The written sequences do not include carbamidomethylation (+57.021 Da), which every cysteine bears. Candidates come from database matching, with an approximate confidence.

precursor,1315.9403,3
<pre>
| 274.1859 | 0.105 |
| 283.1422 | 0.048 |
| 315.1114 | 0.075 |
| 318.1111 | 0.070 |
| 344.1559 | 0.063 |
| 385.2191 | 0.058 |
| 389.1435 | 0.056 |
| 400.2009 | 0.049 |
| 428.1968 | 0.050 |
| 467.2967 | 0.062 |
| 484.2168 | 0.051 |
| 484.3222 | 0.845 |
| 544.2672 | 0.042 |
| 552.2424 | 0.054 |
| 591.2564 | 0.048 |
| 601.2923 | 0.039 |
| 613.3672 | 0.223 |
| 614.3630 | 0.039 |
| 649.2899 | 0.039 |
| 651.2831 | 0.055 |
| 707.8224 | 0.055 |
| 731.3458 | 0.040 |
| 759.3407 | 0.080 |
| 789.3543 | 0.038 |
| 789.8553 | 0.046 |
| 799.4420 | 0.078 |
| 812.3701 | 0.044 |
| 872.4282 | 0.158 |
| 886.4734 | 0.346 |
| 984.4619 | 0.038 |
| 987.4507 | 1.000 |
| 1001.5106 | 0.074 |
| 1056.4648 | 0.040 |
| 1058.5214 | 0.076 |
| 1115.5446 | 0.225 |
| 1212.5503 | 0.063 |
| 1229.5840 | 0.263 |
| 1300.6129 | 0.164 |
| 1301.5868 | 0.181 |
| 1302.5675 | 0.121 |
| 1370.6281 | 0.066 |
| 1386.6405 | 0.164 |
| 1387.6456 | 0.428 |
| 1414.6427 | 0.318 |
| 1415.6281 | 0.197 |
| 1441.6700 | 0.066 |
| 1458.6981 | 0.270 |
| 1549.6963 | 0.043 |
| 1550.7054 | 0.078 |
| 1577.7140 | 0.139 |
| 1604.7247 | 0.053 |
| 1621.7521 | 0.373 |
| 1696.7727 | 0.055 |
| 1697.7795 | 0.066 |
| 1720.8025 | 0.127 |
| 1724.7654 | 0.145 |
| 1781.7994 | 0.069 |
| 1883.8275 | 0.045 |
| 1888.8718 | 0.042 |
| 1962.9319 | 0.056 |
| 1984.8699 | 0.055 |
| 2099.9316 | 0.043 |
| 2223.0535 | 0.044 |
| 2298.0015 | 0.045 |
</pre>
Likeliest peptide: DAMAVDRLDPCGIYFGTTGGQVYASANGGDSWEPIVR, secure, 99%
Modifications: only the fixed ones; Elemental formula: C171H257N47O57S2; Monoisotopic mass: 3944.8098 Da; Precursor error: -2.7 ppm; Matched intensity: 86%; Backbone bonds with an ion: 25 of 36; Protein: Exo-alpha-sialidase (NITMOv2_0447, A0A0K2G7E8); Neutral mass: 3944.799 Da; Stretches of unproven order: D1-M3, V5-R7, P10-G12, G19-Q21, P34-I35, V36-R37
Assigned peaks:
ion	m/z
y2	274.1859
internal PCG	315.1114
b3	318.1111
internal TGGQ	344.1559
internal DRL	385.2191
b4	389.1435
b8-NH3^2	428.1968
y4-NH3	467.2967
y4	484.3222
internal PCGIY	591.2564
y5	613.3672
b12^2	651.2831
b13^2	707.8224
a7	731.3458
b7	759.3407
b14^2	789.3543
b14^2 13C	789.8553
y6	799.4420
b8	872.4282
y7	886.4734
y8-NH3	984.4619
b9	987.4507
y8	1001.5106
y9	1058.5214
y10	1115.5446
y11-NH3	1212.5503
y11	1229.5840
y12	1300.6129
y13-NH3	1370.6281
a13	1386.6405
y13	1387.6456
b13	1414.6427
y14-NH3	1441.6700
y14	1458.6981
a14	1549.6963
a14 13C	1550.7054
b14	1577.7140
y15-NH3	1604.7247
y15	1621.7521
a15	1696.7727
a15 13C	1697.7795
y16	1720.8025
b15	1724.7654
b16	1781.7994
y18-NH3	1888.8718
y19	1962.9319

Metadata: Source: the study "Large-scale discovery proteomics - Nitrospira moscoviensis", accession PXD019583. organism=Nitrospira moscoviensis. Sample details: run type: fraction series; strain: M-1; genome: NZ_CP011801.1; material: cells; medium: NOB mineral salts medium with nitrite; setting: membrane bioreactor, steady state; extract: soluble protein fraction, high pH reversed-phase fractionated; fraction: high pH fraction 6. Peptides were produced with trypsin as the protease. Instrument of acquisition: Q Exactive.